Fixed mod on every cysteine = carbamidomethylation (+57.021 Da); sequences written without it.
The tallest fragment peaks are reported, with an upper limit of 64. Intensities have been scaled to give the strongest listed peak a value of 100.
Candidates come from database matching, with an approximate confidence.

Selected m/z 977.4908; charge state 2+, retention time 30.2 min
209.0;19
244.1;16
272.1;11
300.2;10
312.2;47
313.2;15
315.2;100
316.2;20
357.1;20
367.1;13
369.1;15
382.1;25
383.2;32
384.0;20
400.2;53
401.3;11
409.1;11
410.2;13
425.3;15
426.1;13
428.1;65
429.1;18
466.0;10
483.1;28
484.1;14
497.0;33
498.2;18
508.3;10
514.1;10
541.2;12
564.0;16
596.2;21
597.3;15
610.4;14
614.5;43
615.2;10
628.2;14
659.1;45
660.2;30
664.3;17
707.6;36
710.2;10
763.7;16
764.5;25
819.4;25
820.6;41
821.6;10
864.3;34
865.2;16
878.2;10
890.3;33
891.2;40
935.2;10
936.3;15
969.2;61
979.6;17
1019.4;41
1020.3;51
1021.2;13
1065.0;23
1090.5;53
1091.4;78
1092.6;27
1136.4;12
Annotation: 312.2: y(2) +HR | 425.3: y(3) +L | 659.1: y(5) +PH | 819.4: y(6) +C | 890.3: y(7) +A | 1019.4: y(8) +E | 1090.5: y(9) +A | 614.5: y(10)++ +H | 707.6: y(12)++ +SV | 820.6: y(14)++ +IL | 315.2: b(4) | 428.1: b(5) +I | 541.2: b(6) +L | 628.2: b(7) +S | 864.3: b(9) +VH | 410.2: b(5)-H2O | 429.1: b(5) M+1 | 865.2: b(9) M+1
Likeliest peptide: AGADILSVHAEACPHLHR
Confidence: 0.99
Other contenders: none
Share of listed intensity explained: 40%; Backbone bonds with an ion: 12 of 17; Source protein: Ribulose-phosphate 3-epimerase (rpe, O34557); Location: 81-98; Species: Bacillus subtilis; Measured neutral mass: 1952.967 Da

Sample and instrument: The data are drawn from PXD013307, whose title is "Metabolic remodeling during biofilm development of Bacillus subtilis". Sample organism: Bacillus subtilis subsp. subtilis NCIB 3610 = ATCC 6051 = DSM 10. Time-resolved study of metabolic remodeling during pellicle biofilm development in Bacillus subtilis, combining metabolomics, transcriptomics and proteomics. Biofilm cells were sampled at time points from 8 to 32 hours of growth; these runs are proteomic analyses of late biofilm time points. Experimental condition: strain: NCIB 3610; material: pellicle biofilm cells; time: 28 h. Digestion protease: trypsin. Fragmented using HCD. Fragments were measured at unit resolution, so match them within 0.5 m/z.